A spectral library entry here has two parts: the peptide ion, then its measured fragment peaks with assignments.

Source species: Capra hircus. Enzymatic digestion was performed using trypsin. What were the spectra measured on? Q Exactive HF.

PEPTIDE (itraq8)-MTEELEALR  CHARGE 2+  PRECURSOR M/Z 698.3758
-----
102.0554;141 [immonium E]
110.0715;130
112.0874;72 [immonium R-NH3]
127.0853;45
129.1021;51
136.0754;50
139.0868;107
141.0930;185
143.1080;73
145.1008;164
147.1093;206
157.0964;67
157.1340;111
158.0930;149 [y1-NH3]
159.1048;94
160.7700;52
163.0963;74
163.1116;246
165.1184;101
171.3221;67
171.3977;68
171.4144;84
175.1188;737 [y1]
189.0913;90
201.0872;56
201.1827;401
203.1834;270
205.1906;155
219.1931;196
221.1952;85
223.2014;81
227.4069;58
227.4333;112
243.1351;65
259.0939;73
271.1786;126 [y2-NH3]
304.2265;70
305.2082;133
354.1651;61
359.2395;366 [y3]
360.1399;116 [internal TEE]
369.2170;55
396.9803;58
404.2794;75
408.2576;73 [a1]
436.2495;334 [b1]
451.3161;121
488.2809;75 [y4]
537.2940;71 [b2]
577.2003;69
601.3673;221 [y5]
666.3397;148 [b3]
730.4110;225 [y6]
767.3921;68 [a4]
795.3821;321 [b4]
859.4492;216 [y7]
908.4669;160 [b5]
960.5001;329 [y8]
970.4725;62
1037.5092;155 [b6]
1047.5161;60
1073.5366;77
1091.5443;999
1092.5342;98
1175.5688;61
1177.5709;146
1231.6313;73
1247.6104;99
1249.6405;162
1253.6493;186
1255.6576;88
-----
Chance of being right: 0.99